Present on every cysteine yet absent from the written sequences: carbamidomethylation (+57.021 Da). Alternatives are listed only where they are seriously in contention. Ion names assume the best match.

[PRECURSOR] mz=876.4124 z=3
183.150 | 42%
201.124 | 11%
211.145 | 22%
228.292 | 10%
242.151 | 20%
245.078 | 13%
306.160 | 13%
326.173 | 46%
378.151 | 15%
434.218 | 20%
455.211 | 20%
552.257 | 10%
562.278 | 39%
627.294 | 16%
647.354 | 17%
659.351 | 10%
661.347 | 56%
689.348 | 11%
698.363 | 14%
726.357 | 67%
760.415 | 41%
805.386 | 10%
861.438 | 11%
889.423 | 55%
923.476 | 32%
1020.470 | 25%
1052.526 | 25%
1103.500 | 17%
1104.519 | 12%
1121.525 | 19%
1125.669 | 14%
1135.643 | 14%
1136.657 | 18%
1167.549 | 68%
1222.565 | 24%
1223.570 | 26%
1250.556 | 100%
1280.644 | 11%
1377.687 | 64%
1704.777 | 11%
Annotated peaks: 306.160 -> y(2), 434.218 -> y(3), 562.278 -> y(4), 661.347 -> y(5), 760.415 -> y(6), 923.476 -> y(7), 1052.526 -> y(8), 1167.549 -> y(9), 1280.644 -> y(10), 1377.687 -> y(11), 689.348 -> y(11)(2+), 627.294 -> b(5), 726.357 -> b(6), 889.423 -> b(7), 1020.470 -> b(8), 1121.525 -> b(9), 1250.556 -> b(10), 1704.777 -> b(14), 1103.500 -> b(9)-H2O, 552.257 -> b(9)-H2O(2+), 698.363 -> a(6), 1222.565 -> a(10), 183.150 -> PI-CO internal, 211.145 -> PI internal, 245.078 -> DE internal, 326.173 -> PID internal, 1223.570 -> a(10) iso1
Best hit: RGYEVVYMTEPIDEYVVQQMR, carrying a sodium ion in place of a proton (+21.982 Da) at an undetermined site (90%)
Neutral mass: 2626.215 Da

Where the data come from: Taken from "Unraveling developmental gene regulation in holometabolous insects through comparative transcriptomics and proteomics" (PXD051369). Taxon: Bombyx mori. Sample conditions: material: whole animal; time: egg, freshly laid (white); stage: egg. The peptides come from proteins digested with trypsin. Spectra from Orbitrap Exploris 480, fragmentation method HCD.